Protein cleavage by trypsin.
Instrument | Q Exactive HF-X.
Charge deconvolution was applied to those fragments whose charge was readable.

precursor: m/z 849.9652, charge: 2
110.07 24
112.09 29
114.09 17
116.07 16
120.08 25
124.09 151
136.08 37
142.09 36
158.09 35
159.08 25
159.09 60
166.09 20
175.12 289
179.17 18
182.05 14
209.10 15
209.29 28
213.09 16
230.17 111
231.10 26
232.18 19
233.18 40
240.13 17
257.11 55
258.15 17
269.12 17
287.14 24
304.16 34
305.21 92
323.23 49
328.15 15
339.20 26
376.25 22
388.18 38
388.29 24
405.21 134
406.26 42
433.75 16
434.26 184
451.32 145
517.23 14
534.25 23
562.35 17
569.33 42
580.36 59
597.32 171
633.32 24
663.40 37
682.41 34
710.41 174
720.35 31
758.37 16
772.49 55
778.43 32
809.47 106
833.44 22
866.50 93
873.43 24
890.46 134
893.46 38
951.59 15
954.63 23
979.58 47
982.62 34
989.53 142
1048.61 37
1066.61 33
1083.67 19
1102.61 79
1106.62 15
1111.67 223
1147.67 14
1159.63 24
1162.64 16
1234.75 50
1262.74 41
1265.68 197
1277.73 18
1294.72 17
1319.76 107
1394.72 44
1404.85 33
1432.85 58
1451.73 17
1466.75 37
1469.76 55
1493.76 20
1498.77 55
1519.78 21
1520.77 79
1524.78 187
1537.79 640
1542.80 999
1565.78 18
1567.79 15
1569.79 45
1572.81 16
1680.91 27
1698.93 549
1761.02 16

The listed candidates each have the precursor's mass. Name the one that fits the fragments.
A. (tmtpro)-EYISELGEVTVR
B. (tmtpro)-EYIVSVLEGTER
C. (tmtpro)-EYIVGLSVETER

C fits best. Match counts for b and y ions: 8 for A, 13 for B and 19 for C.

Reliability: 99%
Assigned peaks:
mz,ion
175.12,y1
304.16,y2
405.21,y3
534.25,y4
633.32,y5
720.35,y6
833.44,y7
890.46,y8
989.53,y9
1102.61,y10
1265.68,y11
434.26,b1
597.32,b2
710.41,b3
809.47,b4
866.50,b5
979.58,b6
1066.61,b7
1294.72,b9
158.09,y1-NH3
287.14,y2-NH3
388.18,y3-NH3
517.23,y4-NH3
873.43,y8-NH3
1048.61,b7-H2O
1147.67,b8-H2O
406.26,a1
569.33,a2
682.41,a3
951.59,a6
1698.93,precursor
240.13,internal GLS-H2O
258.15,internal GLS
112.09,immonium R-NH3
136.08,immonium Y
305.21,tag ion